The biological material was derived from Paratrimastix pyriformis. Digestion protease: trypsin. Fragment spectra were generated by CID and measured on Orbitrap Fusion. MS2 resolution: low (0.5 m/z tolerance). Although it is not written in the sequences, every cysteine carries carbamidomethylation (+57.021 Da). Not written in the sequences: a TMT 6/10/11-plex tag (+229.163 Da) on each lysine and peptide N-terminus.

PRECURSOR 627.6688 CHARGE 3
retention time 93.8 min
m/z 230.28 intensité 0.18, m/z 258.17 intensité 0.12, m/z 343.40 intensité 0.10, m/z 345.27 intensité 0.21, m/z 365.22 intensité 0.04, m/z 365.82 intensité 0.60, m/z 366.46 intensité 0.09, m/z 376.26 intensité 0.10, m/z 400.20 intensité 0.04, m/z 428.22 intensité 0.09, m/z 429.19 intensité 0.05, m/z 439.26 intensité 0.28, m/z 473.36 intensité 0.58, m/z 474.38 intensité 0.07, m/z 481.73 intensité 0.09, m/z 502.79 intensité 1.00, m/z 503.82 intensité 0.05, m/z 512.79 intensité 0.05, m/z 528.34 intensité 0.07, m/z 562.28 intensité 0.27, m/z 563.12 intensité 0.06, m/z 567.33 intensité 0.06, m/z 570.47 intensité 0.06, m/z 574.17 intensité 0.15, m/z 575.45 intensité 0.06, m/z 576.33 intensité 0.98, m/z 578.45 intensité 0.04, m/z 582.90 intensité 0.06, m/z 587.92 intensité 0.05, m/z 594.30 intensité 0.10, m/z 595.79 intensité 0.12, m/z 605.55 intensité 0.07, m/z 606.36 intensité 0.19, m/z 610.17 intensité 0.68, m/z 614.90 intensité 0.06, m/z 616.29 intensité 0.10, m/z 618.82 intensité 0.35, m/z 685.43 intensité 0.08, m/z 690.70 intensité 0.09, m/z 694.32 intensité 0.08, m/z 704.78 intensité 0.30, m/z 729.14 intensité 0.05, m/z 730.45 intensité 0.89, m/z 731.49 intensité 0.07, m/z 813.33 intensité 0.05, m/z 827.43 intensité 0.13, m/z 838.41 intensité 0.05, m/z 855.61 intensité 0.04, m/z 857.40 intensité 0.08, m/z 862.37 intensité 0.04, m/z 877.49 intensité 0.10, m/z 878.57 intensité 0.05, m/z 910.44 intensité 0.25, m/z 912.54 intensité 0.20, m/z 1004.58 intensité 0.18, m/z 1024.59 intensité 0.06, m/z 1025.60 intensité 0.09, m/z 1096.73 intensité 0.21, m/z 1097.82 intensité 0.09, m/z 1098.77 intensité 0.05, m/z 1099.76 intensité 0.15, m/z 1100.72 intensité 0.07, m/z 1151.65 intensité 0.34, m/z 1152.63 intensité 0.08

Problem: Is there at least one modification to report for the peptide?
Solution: Yes, record oxidation on M6.

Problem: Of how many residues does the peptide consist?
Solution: Residue count: 11.

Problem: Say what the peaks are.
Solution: y4²⁺ 365.82, y1 376.26, y5²⁺ 439.26, y2 473.36, y2 iso1 474.38, b6²⁺ 502.79, y6²⁺ 512.79, b7-H2O²⁺ 567.33, b7²⁺ 576.33, y7²⁺ 594.30, b4 694.32, b9²⁺ 704.78, y4 730.45, y4 iso1 731.49, b5 857.40, y5 877.49, y5 iso1 878.57, b6 1004.58, y6 1024.59, b7 1151.65, b7 iso1 1152.63

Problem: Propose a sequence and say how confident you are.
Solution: HVDIYM(ox)FPCPK (90%)

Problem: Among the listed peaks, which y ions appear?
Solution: y1, y2, y4, y5, y6 and y7.